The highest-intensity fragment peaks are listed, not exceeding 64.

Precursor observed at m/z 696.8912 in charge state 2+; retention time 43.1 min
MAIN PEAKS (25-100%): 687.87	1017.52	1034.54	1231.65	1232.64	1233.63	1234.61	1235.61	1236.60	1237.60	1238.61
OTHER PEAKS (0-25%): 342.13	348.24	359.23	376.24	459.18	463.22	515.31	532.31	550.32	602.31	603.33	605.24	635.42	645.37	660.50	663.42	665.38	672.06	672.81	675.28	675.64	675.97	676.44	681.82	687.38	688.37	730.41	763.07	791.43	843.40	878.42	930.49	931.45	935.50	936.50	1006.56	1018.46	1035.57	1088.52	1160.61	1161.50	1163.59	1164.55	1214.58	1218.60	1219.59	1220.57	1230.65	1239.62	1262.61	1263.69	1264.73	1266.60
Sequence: [TMTpro]-ASSLQSGVPSR
Estimated confidence: 99%
Alternatives: none
Precursor error: -1.1 ppm | Bond coverage: 9 of 10 | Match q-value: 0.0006 | Stretches of unproven order: P9-S10
Peak annotations: 342.13 = y3-NH3+ | 348.24 = a1+ | 359.23 = y3+ | 376.24 = b1+ | 463.22 = b2+ | 515.31 = y5+ | 532.31 = b3-H2O+ | 550.32 = b3+ | 602.31 = y6+ | 603.33 = y6+ isotope | 635.42 = a4+ | 645.37 = b4-H2O+ | 663.42 = b4+ | 687.87 = parent-H2O++ | 730.41 = y7+ | 791.43 = b5+ | 843.40 = y8+ | 878.42 = b6+ | 930.49 = y9+ | 931.45 = y9+ isotope | 935.50 = b7+ | 936.50 = b7+ isotope | 1006.56 = a8+ | 1017.52 = y10+ | 1018.46 = y10+ isotope | 1034.54 = b8+ | 1035.57 = b8+ isotope | 1218.60 = b10+ | 1219.59 = b10+ isotope

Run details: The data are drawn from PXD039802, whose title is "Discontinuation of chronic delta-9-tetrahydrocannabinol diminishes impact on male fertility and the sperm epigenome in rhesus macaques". Sample source (organism): Macaca mulatta. The protease used was trypsin. The mass spectrometer was Orbitrap Fusion. Fragment m/z values are accurate only to about 0.5.